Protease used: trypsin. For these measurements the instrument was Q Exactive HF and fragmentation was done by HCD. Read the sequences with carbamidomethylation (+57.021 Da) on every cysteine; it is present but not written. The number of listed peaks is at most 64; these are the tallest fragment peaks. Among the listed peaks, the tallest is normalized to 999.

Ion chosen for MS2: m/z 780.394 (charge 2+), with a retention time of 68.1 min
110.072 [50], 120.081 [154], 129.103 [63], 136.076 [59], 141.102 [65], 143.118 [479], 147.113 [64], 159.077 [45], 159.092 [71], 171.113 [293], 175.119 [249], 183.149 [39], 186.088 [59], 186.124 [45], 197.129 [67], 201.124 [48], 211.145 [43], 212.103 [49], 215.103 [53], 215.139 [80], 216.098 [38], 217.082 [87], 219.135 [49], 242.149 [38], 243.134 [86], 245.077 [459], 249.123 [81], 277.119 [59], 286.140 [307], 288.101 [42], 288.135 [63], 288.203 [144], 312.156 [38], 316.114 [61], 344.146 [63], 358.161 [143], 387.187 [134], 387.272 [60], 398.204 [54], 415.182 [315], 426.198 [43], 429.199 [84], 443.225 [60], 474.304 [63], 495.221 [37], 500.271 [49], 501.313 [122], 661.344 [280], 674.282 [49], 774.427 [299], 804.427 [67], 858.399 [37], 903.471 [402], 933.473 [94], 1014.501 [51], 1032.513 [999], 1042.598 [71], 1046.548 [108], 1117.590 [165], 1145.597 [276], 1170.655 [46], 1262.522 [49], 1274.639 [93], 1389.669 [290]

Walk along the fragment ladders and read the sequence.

Charge 2+ and m/z 780.394 put the neutral mass of the precursor at 1558.773 Da.

y series, reading in from the C-terminus, initial value water plus a proton (19.018):
y1 175.119: +156.101 = R
y2 288.203: +113.084 = L/I
y3 387.272: +99.069 = V
y4 501.313: +114.041 = N
y5 661.344: +160.031 = C(+57.02)
y6 774.427: +113.083 = L/I
y7 903.471: +129.044 = E
y8 1032.513: +129.042 = E
y9 1145.597: +113.084 = L/I
y10 1274.639: +129.042 = E
y11 1389.669: +115.030 = D
Delta (MH+ - last y): 170.11 = a gap consistent with A + V, or G + L/I

b series, reading in from the N-terminus, initial value a proton (1.007):
b2 171.113: +170.106 = a gap consistent with A + V, or G + L/I
b3 286.140: +115.027 = D
b4 415.182: +129.042 = E

Combined: [170.106 Da]DELEELCNVLR. These steps give only the mass of each gap. L = Leu or Ile.

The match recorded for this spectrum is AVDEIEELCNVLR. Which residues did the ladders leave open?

Gap 170.106 -> AV (170.106)
Whole peptide: calculated 1558.766 Da, measured 1558.773.

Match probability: 0.99
Annotation:
143.118: a2+
171.113: b2+
175.119: y1+
215.103: int(VD)
215.139: int(EI-CO)
217.082: int(DE-CO)
243.134: int(EI)
245.077: int(DE)
286.140: b3+
288.203: y2+
344.146: int(VDE)
358.161: int(DEI)
387.187: a4+
387.272: y3+
415.182: b4+
501.313: y4+
661.344: y5+
774.427: y6+
903.471: y7+
1014.501: y8-H2O+
1032.513: y8+
1145.597: y9+
1274.639: y10+
1389.669: y11+
Probable co-eluting peptide: ASANVAIECAEALLK, 2+, precursor 780.41. Ions: y1+ 147.113, b2+ 159.077, b5+ 443.225, y7+ 804.427, y8+ 933.473, y9+ 1046.548, y10+ 1117.590